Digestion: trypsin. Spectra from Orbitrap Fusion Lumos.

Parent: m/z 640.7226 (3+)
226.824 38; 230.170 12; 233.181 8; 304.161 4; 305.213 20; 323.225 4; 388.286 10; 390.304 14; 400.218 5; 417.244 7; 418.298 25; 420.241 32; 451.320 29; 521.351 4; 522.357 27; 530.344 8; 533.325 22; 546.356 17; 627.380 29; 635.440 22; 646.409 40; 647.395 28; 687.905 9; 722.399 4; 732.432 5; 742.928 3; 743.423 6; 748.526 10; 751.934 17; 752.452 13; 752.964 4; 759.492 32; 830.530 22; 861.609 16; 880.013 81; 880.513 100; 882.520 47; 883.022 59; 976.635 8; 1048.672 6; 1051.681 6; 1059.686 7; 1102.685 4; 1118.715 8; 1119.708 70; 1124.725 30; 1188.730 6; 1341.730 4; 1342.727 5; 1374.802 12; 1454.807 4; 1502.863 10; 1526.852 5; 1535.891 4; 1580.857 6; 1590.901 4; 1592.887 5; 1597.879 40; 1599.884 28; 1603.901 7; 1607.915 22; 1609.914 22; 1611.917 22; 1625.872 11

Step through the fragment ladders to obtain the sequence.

From precursor m/z 640.7226 and charge 3+, the neutral mass comes to 1919.146 Da.

The y series is read from the C-terminus and starts from water plus a proton (19.018):
y2 304.161: +285.143 = perhaps E + R, or V + W (order unknown)
y3 417.244: +113.083 = L/I
y5 627.380: +210.136 = perhaps L/I + P (order unknown)
y6 1059.686: +432.306 = K(+304.21)
y7 1188.730: +129.044 = E
y8 1374.802: +186.072 = W
y9 1502.863: +128.061 = Q
Last y ion to whole peptide (MH+): 417.29 = L/I with the terminal +304.21

b series (read from the N-terminus; start 1.007, a proton):
b1 418.298: +417.291 = L/I with the terminal +304.21
b2 546.356: +128.058 = Q
b3 732.432: +186.076 = W

What the steps support is (tmtpro)-LQWEK(tmtpro)[210.136 Da]L[285.143 Da]; they leave the rest open. I and L are not distinguished.

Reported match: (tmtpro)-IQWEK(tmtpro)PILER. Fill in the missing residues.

- PI: calculated 210.137, observed 210.136
- ER: calculated 285.144, observed 285.143
Total: 1919.149 Da calculated, 1919.146 Da from the precursor.

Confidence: 0.99
Explained peaks: 304.161 (y2), 305.213 (cleaved tag), 390.304 (a1), 400.218 (y3-NH3), 417.244 (y3), 418.298 (b1), 530.344 (y6^2), 546.356 (b2), 627.380 (y5), 647.395 (b5^2), 687.905 (y8^2), 732.432 (b3), 742.928 (y9-H2O^2), 743.423 (y9-NH3^2), 751.934 (y9^2), 1059.686 (y6), 1188.730 (y7), 1374.802 (y8), 1502.863 (y9)